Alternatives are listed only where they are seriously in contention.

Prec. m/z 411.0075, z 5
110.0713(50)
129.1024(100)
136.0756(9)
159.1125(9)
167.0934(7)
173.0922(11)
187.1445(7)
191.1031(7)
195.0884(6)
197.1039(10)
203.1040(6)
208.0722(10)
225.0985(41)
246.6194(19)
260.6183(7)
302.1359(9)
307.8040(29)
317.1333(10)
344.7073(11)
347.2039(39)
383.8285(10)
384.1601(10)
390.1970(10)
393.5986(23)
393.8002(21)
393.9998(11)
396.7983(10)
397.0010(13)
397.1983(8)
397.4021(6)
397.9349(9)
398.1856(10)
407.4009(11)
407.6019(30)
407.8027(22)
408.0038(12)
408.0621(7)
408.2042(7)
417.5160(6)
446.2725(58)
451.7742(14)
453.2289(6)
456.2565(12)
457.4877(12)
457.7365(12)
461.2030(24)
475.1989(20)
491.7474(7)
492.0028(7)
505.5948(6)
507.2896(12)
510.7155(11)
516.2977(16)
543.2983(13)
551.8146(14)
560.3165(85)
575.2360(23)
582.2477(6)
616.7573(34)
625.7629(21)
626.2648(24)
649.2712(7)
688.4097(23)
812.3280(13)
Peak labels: y5 (560.3165) | y4 (446.2725) | imm(H) (110.0713) | b2 (225.0985) | y3 (347.2039) | b11-18^2+ (616.7573) | precursor-17^5+ (407.6019) | b11^2+ M+1 (626.2648) | y6 (688.4097) | b10^2+ (575.2360) | y17^5+ (393.5986) | precursor-17^5+ M+1 (407.8027) | b11^2+ (625.7629) | y17^5+ M+1 (393.8002) | b8^2+ (475.1989) | y9^2+ (516.2977) | y10^2+ (551.8146) | y8^2+ (451.7742) | b7 (812.3280) | precursor-17^5+ M+2 (408.0038) | y9-18^2+ (507.2896) | precursor-18^5+ (407.4009) | y2-18 (173.0922) | y6^2+ (344.7073) | y17^5+ M+2 (393.9998) | b9^2+ (510.7155) | a2 (197.1039) | b10^3+ M+1 (384.1601) | b10^3+ (383.8285) | b8^3+ (317.1333) | imm(Y) (136.0756) | internal AET (302.1359) | b5^2+ (260.6183) | precursor-17^5+ M+3 (408.2042) | b6 (649.2712) | y2 (191.1031) | internal HG-28 (167.0934) | b11^3+ (417.5160) | internal HG (195.0884)
Top candidate: SHGTHEYHAETIKNVRTA (confidence 99%)
Modifications: none
Share of listed intensity explained: 68%
Bond coverage: 14 of 17
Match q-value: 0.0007
Species: Homo sapiens
Residues the ladder does not order: G3-H5, T17-A18

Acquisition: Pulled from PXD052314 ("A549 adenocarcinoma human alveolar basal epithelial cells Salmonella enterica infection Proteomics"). Species listed for the study: Escherichia coli and Homo sapiens. Recorded for this sample: strain: A549; material: cells. No protease digestion was performed before the peptides were measured. Fragment spectra were generated by HCD and measured on Orbitrap Exploris 480.